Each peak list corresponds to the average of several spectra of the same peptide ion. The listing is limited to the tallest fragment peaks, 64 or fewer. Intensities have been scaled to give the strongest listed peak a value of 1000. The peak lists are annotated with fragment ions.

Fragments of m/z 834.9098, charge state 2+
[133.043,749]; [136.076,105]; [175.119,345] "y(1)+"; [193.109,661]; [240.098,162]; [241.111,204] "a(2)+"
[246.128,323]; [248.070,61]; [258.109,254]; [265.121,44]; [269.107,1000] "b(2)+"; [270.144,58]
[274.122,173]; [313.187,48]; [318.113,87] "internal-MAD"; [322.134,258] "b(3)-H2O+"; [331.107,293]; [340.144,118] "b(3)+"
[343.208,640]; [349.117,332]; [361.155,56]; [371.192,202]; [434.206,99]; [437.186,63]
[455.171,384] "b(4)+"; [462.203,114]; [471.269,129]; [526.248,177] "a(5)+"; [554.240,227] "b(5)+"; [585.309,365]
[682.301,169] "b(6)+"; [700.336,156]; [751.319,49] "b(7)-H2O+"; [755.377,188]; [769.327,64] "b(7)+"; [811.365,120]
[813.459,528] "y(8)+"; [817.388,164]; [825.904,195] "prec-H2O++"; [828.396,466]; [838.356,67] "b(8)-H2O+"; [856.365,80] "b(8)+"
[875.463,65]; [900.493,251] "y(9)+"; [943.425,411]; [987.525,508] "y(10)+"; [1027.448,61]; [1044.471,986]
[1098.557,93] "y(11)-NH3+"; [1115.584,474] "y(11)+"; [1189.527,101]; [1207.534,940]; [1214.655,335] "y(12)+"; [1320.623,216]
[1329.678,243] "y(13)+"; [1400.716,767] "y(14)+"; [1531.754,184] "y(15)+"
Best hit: HMADVQSSPGSVAQVR (almost certain, 99%)
PTMs: none | Formula: C68H113N23O24S | Theoretical neutral mass: 1667.8050 Da | Intensity explained: 44% | Bond coverage: 9 of 15 | Taxon: Escherichia coli | Order taken from the database: P9-V15

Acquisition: Sample source (organism): Escherichia coli. Fragmentation: HCD.